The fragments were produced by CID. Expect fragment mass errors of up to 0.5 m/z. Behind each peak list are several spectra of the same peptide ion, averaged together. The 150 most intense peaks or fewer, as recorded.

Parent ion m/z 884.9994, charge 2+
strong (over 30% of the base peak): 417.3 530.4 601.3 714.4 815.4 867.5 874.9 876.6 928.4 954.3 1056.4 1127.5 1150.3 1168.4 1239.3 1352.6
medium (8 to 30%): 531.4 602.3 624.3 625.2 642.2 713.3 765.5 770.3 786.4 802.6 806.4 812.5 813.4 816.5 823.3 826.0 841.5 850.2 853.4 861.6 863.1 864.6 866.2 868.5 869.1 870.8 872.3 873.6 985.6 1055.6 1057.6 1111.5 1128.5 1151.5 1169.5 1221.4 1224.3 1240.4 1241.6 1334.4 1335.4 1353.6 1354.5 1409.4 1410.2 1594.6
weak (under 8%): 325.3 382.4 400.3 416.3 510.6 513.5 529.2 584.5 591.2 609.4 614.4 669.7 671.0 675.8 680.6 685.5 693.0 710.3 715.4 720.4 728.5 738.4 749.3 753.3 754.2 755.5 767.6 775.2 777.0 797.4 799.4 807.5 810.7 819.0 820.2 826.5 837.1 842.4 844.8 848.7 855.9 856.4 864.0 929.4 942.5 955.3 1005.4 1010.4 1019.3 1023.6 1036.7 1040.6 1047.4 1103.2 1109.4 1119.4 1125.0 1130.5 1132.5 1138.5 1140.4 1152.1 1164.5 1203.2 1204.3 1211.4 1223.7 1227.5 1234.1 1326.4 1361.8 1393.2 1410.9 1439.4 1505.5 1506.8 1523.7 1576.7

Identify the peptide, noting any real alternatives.
1. LSEAQLAQLTLALGNAR | high, 99%

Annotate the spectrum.
| m/z | ion |
|---|---|
| 417.3 | y4 |
| 530.4 | y5 |
| 601.3 | y6 |
| 714.4 | y7 |
| 815.4 | y8 |
| 928.4 | y9 |
| 1056.4 | y10 |
| 1127.5 | y11 |
| 529.2 | b5 |
| 642.2 | b6 |
| 713.3 | b7 |
| 954.3 | b9 |
| 1055.6 | b10 |
| 1168.4 | b11 |
| 1352.6 | b13 |
| 1523.7 | b15 |
| 1594.6 | b16 |
| 797.4 | y8-H2O |
| 1109.4 | y11-H2O |
| 624.3 | b6-H2O |
| 625.2 | b6-NH3 |
| 823.3 | b8-H2O |
| 1221.4 | b12-H2O |
| 1576.7 | b16-H2O |
| 531.4 | y5+i |
| 602.3 | y6+i |
| 715.4 | y7+i |
| 816.5 | y8+i |
| 929.4 | y9+i |
| 955.3 | b9+i |
| 1057.6 | y10+i |
| 1128.5 | y11+i |
| 1169.5 | b11+i |
| 1353.6 | b13+i |

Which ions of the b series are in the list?
b5, b6, b7, b9, b10, b11, b13, b15 and b16.

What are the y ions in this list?
y4, y5, y6, y7, y8, y9, y10 and y11.

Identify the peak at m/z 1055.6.
The peak at m/z 1055.6 comes from b10, that is, the first 10 residues (LSEAQLAQLT), charge 1+.